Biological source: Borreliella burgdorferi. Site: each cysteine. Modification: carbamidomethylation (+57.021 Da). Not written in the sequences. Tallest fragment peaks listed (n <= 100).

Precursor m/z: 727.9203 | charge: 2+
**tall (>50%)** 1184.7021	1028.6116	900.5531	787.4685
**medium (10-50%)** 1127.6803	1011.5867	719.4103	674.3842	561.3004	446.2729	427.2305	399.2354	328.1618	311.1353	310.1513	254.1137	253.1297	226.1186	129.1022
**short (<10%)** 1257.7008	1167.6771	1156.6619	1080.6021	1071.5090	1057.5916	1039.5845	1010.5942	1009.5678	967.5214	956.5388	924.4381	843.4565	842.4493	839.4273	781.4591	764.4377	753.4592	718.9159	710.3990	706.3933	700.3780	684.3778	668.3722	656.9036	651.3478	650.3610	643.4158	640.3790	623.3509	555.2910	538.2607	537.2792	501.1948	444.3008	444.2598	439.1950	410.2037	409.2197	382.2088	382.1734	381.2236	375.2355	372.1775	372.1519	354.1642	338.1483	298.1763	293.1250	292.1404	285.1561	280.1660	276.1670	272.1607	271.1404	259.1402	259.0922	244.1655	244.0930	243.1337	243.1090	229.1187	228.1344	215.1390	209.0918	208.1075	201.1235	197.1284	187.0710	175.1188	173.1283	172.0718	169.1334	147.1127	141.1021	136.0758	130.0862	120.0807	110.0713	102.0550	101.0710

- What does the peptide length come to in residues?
  11 residues.

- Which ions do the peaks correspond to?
  147.11,y1 +K
555.29,y4 +KS[Phospho]I
668.37,y5 +I
781.46,y6 +L
674.38,b5
787.47,b6 +L
900.55,b7 +I
129.10,y1-H2O
130.09,y1-NH3
537.28,y4-H2O
538.26,y4-NH3
650.36,y5-H2O
651.35,y5-NH3
764.44,y6-NH3
718.92,p-H2O 2+
719.41,p-NH3 2+
101.07,Imm-Q
136.08,Imm-Y

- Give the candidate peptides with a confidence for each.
  [Acetyl]-YKQIVLIKS[Phospho]IK
Estimated confidence: 95%

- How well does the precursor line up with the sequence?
  Compared with the calculated m/z (727.9228), the error amounts to -3.4 ppm.

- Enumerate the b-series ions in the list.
  b5, b6 and b7.

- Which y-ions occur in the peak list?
  y1, y4, y5 and y6.